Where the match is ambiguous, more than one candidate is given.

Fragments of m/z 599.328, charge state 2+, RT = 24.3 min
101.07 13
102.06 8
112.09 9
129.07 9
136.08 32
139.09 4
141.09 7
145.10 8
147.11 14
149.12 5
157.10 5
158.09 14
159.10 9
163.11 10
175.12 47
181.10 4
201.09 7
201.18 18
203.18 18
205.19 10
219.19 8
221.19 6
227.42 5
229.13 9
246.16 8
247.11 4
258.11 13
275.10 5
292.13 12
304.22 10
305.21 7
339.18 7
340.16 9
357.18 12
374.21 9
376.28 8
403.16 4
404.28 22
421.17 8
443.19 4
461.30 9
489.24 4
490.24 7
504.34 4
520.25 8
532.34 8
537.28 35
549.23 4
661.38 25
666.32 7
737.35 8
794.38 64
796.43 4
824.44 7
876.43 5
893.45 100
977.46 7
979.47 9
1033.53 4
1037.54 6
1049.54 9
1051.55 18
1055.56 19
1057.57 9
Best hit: (+304.21)-VGAEYQAR (almost certain)
PTMs: an iTRAQ 8-plex tag on the N-terminus; Calculated monoisotopic mass: 1196.6456 Da; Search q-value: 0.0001; Source protein: REST corepressor 3 (RCOR3, A0A452EUE2); Protein positions: 62-69; Order not fixed by the main ion series: none
Peak annotations:
101.07 13 immonium Q
102.06 8 immonium E
112.09 9 immonium R-NH3
129.07 9 internal GA
136.08 32 immonium Y
139.09 4 unknown
141.09 7 unknown
145.10 8 unknown
147.11 14 unknown
149.12 5 unknown
157.10 5 unknown
158.09 14 y1-NH3
159.10 9 unknown
163.11 10 unknown
175.12 47 y1
181.10 4 unknown
201.09 7 unknown
201.18 18 unknown
203.18 18 unknown
205.19 10 unknown
219.19 8 unknown
221.19 6 unknown
227.42 5 unknown
229.13 9 y2-NH3
246.16 8 y2
247.11 4 unknown
258.11 13 internal GAE
275.10 5 unknown
292.13 12 internal YQ
304.22 10 unknown
305.21 7 intact tag
339.18 7 unknown
340.16 9 unknown
357.18 12 y3-NH3
374.21 9 y3
376.28 8 a1
403.16 4 internal EYQ-H2O
404.28 22 b1
421.17 8 internal EYQ
443.19 4 unknown
461.30 9 b2
489.24 4 unknown
490.24 7 unknown
504.34 4 a3
520.25 8 y4-NH3
532.34 8 b3
537.28 35 y4
549.23 4 unknown
661.38 25 b4
666.32 7 y5
737.35 8 y6
794.38 64 y7
796.43 4 unknown
824.44 7 b5
876.43 5 unknown
893.45 100 unknown
977.46 7 unknown
979.47 9 unknown
1033.53 4 unknown
1037.54 6 unknown
1049.54 9 unknown
1051.55 18 unknown
1055.56 19 unknown
1057.57 9 unknown

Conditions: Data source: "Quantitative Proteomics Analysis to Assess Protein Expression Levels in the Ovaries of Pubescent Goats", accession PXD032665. The biological source of the sample is Capra hircus. Recorded for this sample: strain: Anhui white goat; material: ovary; itraq mix: prepubertal and pubertal ovaries. The sample was digested using trypsin. Which instrument? Q Exactive HF.